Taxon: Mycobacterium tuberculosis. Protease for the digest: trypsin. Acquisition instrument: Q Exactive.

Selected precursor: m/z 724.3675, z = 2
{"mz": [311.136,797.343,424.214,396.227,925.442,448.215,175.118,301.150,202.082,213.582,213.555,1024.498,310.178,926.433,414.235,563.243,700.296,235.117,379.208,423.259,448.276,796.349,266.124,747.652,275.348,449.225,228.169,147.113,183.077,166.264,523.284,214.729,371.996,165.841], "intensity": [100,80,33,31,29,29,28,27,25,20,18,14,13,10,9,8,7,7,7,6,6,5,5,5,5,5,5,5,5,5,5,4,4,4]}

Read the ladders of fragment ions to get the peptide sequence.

The neutral mass is 1446.720 Da for the 2+ precursor at m/z 724.3675.

y ladder (C-terminus first), start = water + proton (19.018):
y1 175.118: +156.100 = R
y(n) 448.215: +273.097 = a gap consistent with C(+57.02) + L/I, or S + W
y(n) 563.243: +115.028 = D
y(n) 700.296: +137.053 = H
y(n) 797.343: +97.047 = P
y(n) 925.442: +128.099 = K
y(n) 1024.498: +99.056 = V
Interval from the last y ion to the full peptide (MH+): 423.23 = a stretch of undetermined residues

b ladder, read from the N-terminal end, beginning with a proton (1.007):
b(n) 183.077: +182.070 = a stretch of undetermined residues
b(n) 311.136: +128.059 = Q
b(n) 424.214: +113.078 = L/I
b(n) 523.284: +99.070 = V

These singly charged ions give only part of the sequence: <gap 182.070>QLVKPHD<gap 273.097>R. Any L could be I.

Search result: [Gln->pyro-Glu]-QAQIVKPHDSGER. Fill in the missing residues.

182.070 Da is [Gln->pyro-Glu]-QA, whose residues add up to 182.069.
273.097 Da is SGE, whose residues add up to 273.096.
Its calculated mass is 1446.722 Da, and the precursor gives 1446.720.

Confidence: 0.99
Fragment ions:
- y1, 175.12
- y4, 448.22
- y5, 563.24
- y6, 700.30
- y7, 797.34
- y8, 925.44
- y9, 1024.50
- b2, 183.08
- b3, 311.14
- b4, 424.21
- b5, 523.28
- int(VK), 228.17
- int(PH), 235.12